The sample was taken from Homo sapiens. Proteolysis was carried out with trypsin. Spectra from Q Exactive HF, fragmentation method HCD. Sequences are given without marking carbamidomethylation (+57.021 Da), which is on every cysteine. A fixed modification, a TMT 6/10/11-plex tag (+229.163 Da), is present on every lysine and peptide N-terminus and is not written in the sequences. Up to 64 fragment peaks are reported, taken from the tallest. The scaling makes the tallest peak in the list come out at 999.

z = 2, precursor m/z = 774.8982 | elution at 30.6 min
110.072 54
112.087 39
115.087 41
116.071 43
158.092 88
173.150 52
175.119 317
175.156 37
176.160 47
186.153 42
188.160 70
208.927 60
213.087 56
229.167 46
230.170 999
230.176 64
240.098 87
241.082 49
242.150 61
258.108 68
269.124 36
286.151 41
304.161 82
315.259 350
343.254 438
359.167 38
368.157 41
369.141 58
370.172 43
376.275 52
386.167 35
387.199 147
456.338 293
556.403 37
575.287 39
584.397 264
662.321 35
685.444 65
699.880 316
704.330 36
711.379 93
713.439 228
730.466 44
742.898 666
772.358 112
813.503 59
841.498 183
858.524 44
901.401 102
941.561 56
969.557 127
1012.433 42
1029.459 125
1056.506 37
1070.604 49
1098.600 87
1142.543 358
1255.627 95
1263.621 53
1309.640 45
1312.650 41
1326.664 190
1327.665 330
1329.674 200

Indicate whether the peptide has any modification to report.
Affirmative: oxidation on M8.

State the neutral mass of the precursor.
Subtract 1.00728 from the m/z and multiply the result by 2: 1547.782 Da.

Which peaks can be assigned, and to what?
y1 175.119
y2 304.161
b1 343.254
b2 456.338
b3 584.397
b4 713.439
b5 841.498
b6 969.557
b7 1098.600
y1-NH3 158.092
y2-H2O 286.151
y3-CH4SO 387.199
y6-CH4SO 772.358
y7-CH4SO 901.401
y8-CH4SO 1029.459
y9-CH4SO 1142.543
a1 315.259
a3 556.403
a4 685.444
a5 813.503
a6 941.561
a7 1070.604
precursor-CH4SO++ 742.898
int. QEQ-H2O 368.157
int. QEQ 386.167
imm(R-NH3) 112.087
cleaved tag 230.170

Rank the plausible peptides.
ILQEQQEM[+15.9949]ER, 0.99

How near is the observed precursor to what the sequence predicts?
The expected m/z is 774.8981, making the error +0.1 ppm.

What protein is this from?
Harmonin (USH1C, Q9Y6N9), residues 330 to 339.